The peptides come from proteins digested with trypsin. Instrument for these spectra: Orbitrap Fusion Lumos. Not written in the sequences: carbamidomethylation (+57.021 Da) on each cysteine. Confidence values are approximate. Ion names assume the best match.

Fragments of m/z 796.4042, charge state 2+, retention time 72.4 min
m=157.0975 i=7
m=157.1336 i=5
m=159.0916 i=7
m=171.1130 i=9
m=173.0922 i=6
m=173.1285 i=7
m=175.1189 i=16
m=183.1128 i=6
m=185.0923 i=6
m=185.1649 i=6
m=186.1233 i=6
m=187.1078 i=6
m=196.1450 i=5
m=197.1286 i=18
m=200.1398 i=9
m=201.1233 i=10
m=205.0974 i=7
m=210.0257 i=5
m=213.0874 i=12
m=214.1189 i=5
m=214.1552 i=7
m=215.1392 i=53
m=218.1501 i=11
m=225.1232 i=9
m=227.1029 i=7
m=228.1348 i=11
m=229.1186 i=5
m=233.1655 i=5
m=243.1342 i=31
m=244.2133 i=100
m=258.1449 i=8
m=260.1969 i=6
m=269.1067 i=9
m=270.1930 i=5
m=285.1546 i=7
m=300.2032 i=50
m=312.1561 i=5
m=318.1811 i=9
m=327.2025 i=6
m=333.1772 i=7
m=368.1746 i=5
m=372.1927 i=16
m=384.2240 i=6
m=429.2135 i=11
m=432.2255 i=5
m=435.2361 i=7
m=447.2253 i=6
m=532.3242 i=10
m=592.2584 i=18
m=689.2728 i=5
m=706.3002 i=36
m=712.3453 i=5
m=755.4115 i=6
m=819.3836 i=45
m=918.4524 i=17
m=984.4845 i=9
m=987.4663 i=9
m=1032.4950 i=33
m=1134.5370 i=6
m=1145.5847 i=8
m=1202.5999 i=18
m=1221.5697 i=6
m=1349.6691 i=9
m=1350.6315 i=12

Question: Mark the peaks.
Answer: y2 (218.1501) | y3 (333.1772) | y6 (592.2584) | y7 (706.3002) | y8 (819.3836) | y9 (918.4524) | y10 (1032.4950) | y11 (1145.5847) | y12 (1202.5999) | y13 (1349.6691) | b2 (243.1342) | b4 (447.2253) | y2-H2O (200.1398) | y2-NH3 (201.1233) | y7-NH3 (689.2728) | b2-H2O (225.1232) | b3-H2O (372.1927) | b4-H2O (429.2135) | b7-H2O (755.4115) | a2 (215.1392) | internal GL (171.1130) | internal NV-CO (186.1233) | internal FG (205.0974) | internal NV (214.1189) | internal LN (228.1348) | internal GLN (285.1546) | internal LFG (318.1811) | internal LNV (327.2025) | internal GLNV (384.2240) | internal FGLN (432.2255)

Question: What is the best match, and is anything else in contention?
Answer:
#1 ELFGLNVINGSDDAK | very high
Probable co-eluting peptide: QLESFFQYNPYR/2 at m/z 796.38, with y1 (175.1189) | y3 (435.2361) | y5 (712.3453) | y7 (987.4663) | y8 (1134.5370) | y9 (1221.5697)